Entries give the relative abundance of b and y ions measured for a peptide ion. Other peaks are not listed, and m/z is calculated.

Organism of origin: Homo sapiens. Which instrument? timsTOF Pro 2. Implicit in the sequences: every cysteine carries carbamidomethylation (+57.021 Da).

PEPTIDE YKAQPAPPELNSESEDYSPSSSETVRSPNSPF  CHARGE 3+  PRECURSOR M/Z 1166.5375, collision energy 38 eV
350.171:58 (y3)
648.299:43 (y6)
659.351:54 (b6)
713.354:100 (b13++)
746.357:46 (y14++)
756.404:11 (b7)
789.873:59 (y15++)
804.400:24 (y7)
1003.953:50 (b18++)
1004.516:24 (y9)
1095.995:50 (b20++)
1101.477:52 (y20++)
1183.027:84 (b22++)
1220.591:50 (y11)
1347.606:48 (b25++)
1420.131:80 (y26++)
1574.721:33 (b29++)

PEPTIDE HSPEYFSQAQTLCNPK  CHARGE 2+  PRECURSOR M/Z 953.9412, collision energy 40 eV
322.151:46 (b3)
451.194:71 (b4)
614.257:29 (b5)
931.467:100 (y8)
976.416:35 (b8)
1059.525:94 (y9)
1293.626:38 (y11)

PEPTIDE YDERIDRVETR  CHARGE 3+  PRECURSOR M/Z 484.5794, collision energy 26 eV
276.167:65 (y2)
279.098:63 (b2)
330.693:52 (y5++)
388.206:50 (y6++)
405.209:76 (y3)
444.749:74 (y7++)
474.730:57 (b7++)
504.278:50 (y4)
564.241:71 (b4)
588.786:100 (b9++)
639.310:33 (b10++)
644.834:40 (y10++)
677.325:8 (b5)
792.352:26 (b6)

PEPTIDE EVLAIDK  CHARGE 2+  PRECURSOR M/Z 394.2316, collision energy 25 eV
229.118:26 (b2)
262.140:73 (y2)
342.202:46 (b3)
375.224:100 (y3)
446.261:52 (y4)
559.345:46 (y5)
641.350:50 (b6)
658.413:39 (y6)

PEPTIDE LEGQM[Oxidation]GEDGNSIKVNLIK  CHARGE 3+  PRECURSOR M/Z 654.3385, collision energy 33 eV
243.134:82 (b2)
300.155:60 (b3)
428.214:55 (b4)
457.805:59 (y8++)
543.338:45 (y10++)
575.249:50 (b5)
586.392:54 (y5)
600.851:27 (y11++)
665.372:57 (y12++)
693.883:79 (y13++)
714.487:11 (y6)
761.313:10 (b7)
767.401:71 (y14++)
794.867:43 (b15++)
827.571:32 (y7)
831.430:42 (y15++)
851.409:58 (b16++)
859.941:100 (y16++)
876.340:33 (b8)
907.951:50 (b17++)
914.603:48 (y8)
933.362:40 (b9)
1047.405:10 (b10)
1085.668:45 (y10)
1134.437:38 (b11)
1200.695:20 (y11)
1247.521:80 (b12)
1386.759:9 (y13)

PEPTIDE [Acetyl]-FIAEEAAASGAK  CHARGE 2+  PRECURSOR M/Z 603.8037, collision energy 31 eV
374.207:15 (b3)
503.250:24 (b4)
704.357:100 (y8)
833.400:58 (y9)
1060.495:18 (b11)

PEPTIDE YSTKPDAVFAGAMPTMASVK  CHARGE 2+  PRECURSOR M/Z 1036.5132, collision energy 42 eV
333.213:77 (y3)
480.245:100 (b4)
692.325:13 (b6)
733.391:48 (y7)
763.362:45 (b7)
862.430:71 (b8)
1063.527:26 (y11)
1080.536:37 (b10)
1137.557:28 (b11)
1210.596:96 (y12)
1339.635:35 (b13)
1380.701:29 (y14)

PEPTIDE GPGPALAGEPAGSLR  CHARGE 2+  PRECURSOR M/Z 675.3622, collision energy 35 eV
288.203:98 (y2)
432.257:64 (y4)
493.277:38 (b6)
503.294:49 (y5)
564.314:57 (b7)
600.346:72 (y6)
621.336:56 (b8)
750.378:100 (b9)
786.410:15 (y8)
847.431:86 (b10)
857.448:69 (y9)
970.532:15 (y10)
1041.569:73 (y11)
1062.521:70 (b13)
1195.643:83 (y13)

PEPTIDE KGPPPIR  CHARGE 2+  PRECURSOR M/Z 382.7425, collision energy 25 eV
283.176:62 (b3)
288.203:100 (y2)
380.229:92 (b4)
385.256:28 (y3)
482.309:51 (y4)
579.361:35 (y5)
636.383:79 (y6)

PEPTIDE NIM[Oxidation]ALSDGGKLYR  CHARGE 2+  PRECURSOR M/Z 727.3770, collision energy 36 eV
636.383:57 (y5)
693.404:97 (y6)
808.431:70 (y7)
1008.547:100 (y9)
1079.584:86 (y10)

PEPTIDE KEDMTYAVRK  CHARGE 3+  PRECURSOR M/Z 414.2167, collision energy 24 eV
237.163:6 (y4++)
303.214:12 (y2)
369.219:17 (y6++)
373.172:18 (b3)
402.282:43 (y3)
434.739:25 (y7++)
473.319:100 (y4)
492.253:18 (y8++)
504.212:14 (b4)
547.769:21 (b9++)
556.774:14 (y9++)
605.260:37 (b5)
636.383:59 (y5)
737.430:21 (y6)
768.323:10 (b6)
839.360:14 (b7)
868.471:9 (y7)
983.498:8 (y8)

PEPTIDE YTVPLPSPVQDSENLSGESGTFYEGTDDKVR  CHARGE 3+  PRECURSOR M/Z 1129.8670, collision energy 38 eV
574.324:41 (b5)
665.817:84 (y11++)
671.376:10 (b6)
733.384:100 (y6)
1082.511:34 (y9)
1315.596:51 (y24++)
1359.112:79 (y25++)
1407.639:49 (y26++)

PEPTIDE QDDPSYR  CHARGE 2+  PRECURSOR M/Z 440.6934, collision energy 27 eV
244.093:14 (b2)
338.182:20 (y2)
359.120:10 (b3)
425.214:41 (y3)
456.173:21 (b4)
522.267:100 (y4)
637.294:43 (y5)
752.321:22 (y6)